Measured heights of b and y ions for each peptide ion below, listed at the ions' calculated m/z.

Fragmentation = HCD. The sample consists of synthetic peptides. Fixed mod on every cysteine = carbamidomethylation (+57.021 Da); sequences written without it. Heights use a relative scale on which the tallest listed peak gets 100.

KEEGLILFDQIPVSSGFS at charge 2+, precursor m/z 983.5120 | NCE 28
253.118 <10> y2
258.145 <2> b2
310.140 <3> y3
387.187 <2> b3
397.172 <5> y4
484.204 <14> y5
557.293 <8> b5
583.272 <1> y6
587.311 <2> b10^2+
643.853 <2> b11^2+
670.377 <22> b6
680.325 <100> y7
692.380 <2> b12^2+
741.914 <1> b13^2+
783.461 <15> b7
785.430 <1> b14^2+
793.409 <6> y8
857.457 <1> b16^2+
930.529 <12> b8
1036.495 <1> y10
1045.556 <5> b9
1173.615 <10> b10
1183.563 <1> y11
1286.699 <40> b11
1296.647 <1> y12
1482.820 <3> b13

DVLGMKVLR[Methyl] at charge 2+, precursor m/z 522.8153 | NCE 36
189.135 <20> y1
215.103 <41> b2
265.195 <5> y4^2+
302.219 <9> y2
328.187 <4> b3
330.715 <8> y5^2+
359.226 <31> y6^2+
385.208 <7> b4
401.287 <19> y3
415.768 <54> y7^2+
465.302 <4> y8^2+
529.382 <29> y4
660.423 <19> y5
717.444 <100> y6
830.528 <53> y7

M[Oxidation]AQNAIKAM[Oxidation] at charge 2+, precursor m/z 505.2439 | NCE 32
166.053 <100> y1
219.080 <30> b2
237.090 <22> y2
347.138 <16> b3
365.185 <61> y3
387.202 <6> b7^2+
478.269 <25> y4
532.218 <14> b5
549.307 <15> y5
645.302 <12> b6
663.349 <24> y6
773.397 <5> b7
791.408 <14> y7
844.435 <18> b8
862.445 <8> y8

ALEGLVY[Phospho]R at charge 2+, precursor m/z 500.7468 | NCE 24
175.119 <6> y1
185.128 <76> b2
314.171 <12> b3
315.654 <6> y4^2+
371.193 <11> b4
408.686 <19> y6^2+
418.149 <40> y2
465.228 <12> y7^2+
484.277 <7> b5
517.217 <57> y3
583.345 <1> b6
630.301 <18> y4
687.323 <100> y5
816.365 <94> y6